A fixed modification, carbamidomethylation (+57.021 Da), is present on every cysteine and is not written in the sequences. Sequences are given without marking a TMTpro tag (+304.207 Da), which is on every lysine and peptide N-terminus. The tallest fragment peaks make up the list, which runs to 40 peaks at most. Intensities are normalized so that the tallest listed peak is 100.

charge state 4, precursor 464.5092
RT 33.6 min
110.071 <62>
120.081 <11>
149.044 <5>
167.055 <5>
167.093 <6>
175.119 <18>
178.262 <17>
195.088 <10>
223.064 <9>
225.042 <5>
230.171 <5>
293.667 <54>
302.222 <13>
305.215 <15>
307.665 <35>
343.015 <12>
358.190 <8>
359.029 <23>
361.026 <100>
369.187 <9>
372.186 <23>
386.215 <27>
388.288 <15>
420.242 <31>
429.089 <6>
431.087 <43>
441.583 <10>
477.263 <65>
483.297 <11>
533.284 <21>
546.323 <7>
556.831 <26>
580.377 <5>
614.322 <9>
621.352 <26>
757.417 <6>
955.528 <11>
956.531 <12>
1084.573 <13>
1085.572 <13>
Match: DGHEFKFPNR
P(correct): 99%
Chemical formula: C72[13C]14H129N19[15N]4O22
Theoretical neutral mass: 1854.0034 Da
Intensity explained: 52%
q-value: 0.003
Taxon: Mus musculus
Precursor neutral mass: 1854.008 Da
Specificity: one end was not made by the enzyme
Residues the ladder does not order: P8-N9
Fragment annotation: 175.12 y1 +R | 386.22 y3 +PN | 533.28 y4 +F | 483.30 y5++ +K | 556.83 y6++ +F | 621.35 y7++ +E | 420.24 b1 +D | 477.26 b2 +G | 614.32 b3 +H | 307.67 b3++ | 372.19 b4++ +E | 441.58 b6+++ +FK | 369.19 y3-NH3 | 167.09 int GH-CO | 195.09 int GH | 580.38 int FK | 110.07 imm H | 120.08 imm F | 305.22 tag ion

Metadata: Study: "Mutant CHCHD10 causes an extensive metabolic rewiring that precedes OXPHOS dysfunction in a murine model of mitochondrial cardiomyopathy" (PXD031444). The sample derives from Mus musculus. Experimental condition: material: heart. Enzyme: trypsin. Note that the data were acquired on Orbitrap Fusion Lumos with HCD fragmentation.